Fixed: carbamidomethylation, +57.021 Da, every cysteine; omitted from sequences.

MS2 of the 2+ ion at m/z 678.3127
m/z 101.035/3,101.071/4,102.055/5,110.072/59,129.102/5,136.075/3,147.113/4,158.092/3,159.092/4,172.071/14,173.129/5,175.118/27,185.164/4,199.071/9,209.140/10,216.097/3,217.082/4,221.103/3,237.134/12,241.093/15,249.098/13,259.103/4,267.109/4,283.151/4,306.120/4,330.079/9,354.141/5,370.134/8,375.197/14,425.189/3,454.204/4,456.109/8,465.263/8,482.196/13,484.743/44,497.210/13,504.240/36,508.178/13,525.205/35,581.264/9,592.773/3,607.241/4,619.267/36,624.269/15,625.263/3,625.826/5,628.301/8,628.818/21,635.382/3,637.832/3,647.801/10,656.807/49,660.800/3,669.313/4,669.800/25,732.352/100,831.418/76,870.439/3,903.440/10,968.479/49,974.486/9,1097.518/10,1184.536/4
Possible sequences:
  [Carbamyl]-GASEHVLDEAER (0.85)
Mods: carbamylation on the N-terminus
Formula: C54H86N18O23
Precursor neutral mass: 1354.611 Da
Order not fixed by the main ion series: A10-E11
Explained peaks: 101.035 b1 | 102.055 Imm-E | 110.072 Imm-H | 158.092 y1-NH3 | 172.071 b2 | 175.118 y1 | 199.071 internal-SE-H2O | 209.140 internal-HV-CO | 217.082 internal-SE | 237.134 internal-HV | 241.093 b3-H2O | 249.098 internal-EH-H2O | 259.103 b3 | 267.109 internal-EH | 354.141 internal-SEH | 370.134 b4-H2O | 375.197 y3 | 484.743 y8++ | 497.210 a5 | 504.240 y4 | 525.205 b5 | 592.773 y10++ | 619.267 y5 | 624.269 b6 | 628.301 y11++ | 669.313 precursor-H2O++ | 669.800 precursor-NH3++ | 732.352 y6 | 831.418 y7 | 968.479 y8 | 1097.518 y9 | 1184.536 y10

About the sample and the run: Digestion enzyme: trypsin. Spectrometer: Q Exactive.